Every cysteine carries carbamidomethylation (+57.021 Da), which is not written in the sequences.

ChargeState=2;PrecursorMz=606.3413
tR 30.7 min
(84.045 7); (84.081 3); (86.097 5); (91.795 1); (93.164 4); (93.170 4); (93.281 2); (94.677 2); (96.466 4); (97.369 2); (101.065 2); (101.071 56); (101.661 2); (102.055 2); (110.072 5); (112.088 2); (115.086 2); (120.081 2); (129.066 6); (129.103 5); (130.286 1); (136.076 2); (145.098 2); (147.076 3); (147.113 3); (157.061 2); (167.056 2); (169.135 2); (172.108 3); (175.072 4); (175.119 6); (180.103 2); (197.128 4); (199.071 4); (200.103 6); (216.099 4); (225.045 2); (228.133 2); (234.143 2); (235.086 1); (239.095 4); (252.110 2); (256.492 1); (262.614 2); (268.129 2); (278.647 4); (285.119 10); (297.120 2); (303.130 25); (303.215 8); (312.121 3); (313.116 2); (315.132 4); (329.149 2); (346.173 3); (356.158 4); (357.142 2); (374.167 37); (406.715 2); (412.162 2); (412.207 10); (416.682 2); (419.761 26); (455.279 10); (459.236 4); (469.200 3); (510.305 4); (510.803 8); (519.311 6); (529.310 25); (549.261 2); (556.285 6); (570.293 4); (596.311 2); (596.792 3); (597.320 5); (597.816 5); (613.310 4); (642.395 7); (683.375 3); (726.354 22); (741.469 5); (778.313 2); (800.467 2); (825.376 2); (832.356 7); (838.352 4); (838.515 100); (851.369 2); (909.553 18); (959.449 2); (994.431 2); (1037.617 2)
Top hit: SSQAPVIPEKR (almost certain, 99%)
Mods: none
Chemical formula: C52H90N16O17
Calculated monoisotopic mass: 1210.6670 Da
Precursor error: +0.9 ppm
Explained intensity: 69%
Cleavages seen: 8 of 10
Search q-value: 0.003
Source protein: Epimerase (WBGene00100882, A0A2A6BW99)
Protein's organism: Pristionchus pacificus
Measured neutral mass: 1210.668 Da
Stretches of unproven order: P8-E9
Peak labels: 175.119 [y1] | 303.215 [y2] | 529.310 [y4] | 642.395 [y5] | 741.469 [y6] | 838.515 [y7] | 419.761 [y7 2+] | 909.553 [y8] | 455.279 [y8 2+] | 1037.617 [y9] | 519.311 [y9 2+] | 175.072 [b2] | 303.130 [b3] | 374.167 [b4] | 570.293 [b6] | 683.375 [b7] | 510.305 [y9-H2O 2+] | 510.803 [y9-NH3 2+] | 157.061 [b2-H2O] | 285.119 [b3-H2O] | 356.158 [b4-H2O] | 357.142 [b4-NH3] | 147.076 [a2] | 346.173 [a4] | 169.135 [internal PV-CO] | 172.108 [internal QA-CO] | 197.128 [internal PV] | 200.103 [internal QA] | 216.099 [internal SQ] | 84.045 [imm(E-H2O)] | 84.081 [imm(K-NH3)] | 86.097 [imm(L/I)] | 101.071 [imm(Q)] | 102.055 [imm(E)] | 112.088 [imm(R-NH3)]

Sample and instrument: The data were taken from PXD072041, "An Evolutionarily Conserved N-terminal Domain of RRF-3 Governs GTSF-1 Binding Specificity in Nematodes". Species listed for the study: Caenorhabditis briggsae and Pristionchus pacificus. Sample conditions: material: whole animals (gravid adults); genotype: wild type; treatment: IgG control (rabbit IgG); time: adult; extract: immunoprecipitation. For digestion, trypsin was used. Peptides were fragmented with HCD and the spectra were recorded on Q Exactive Plus.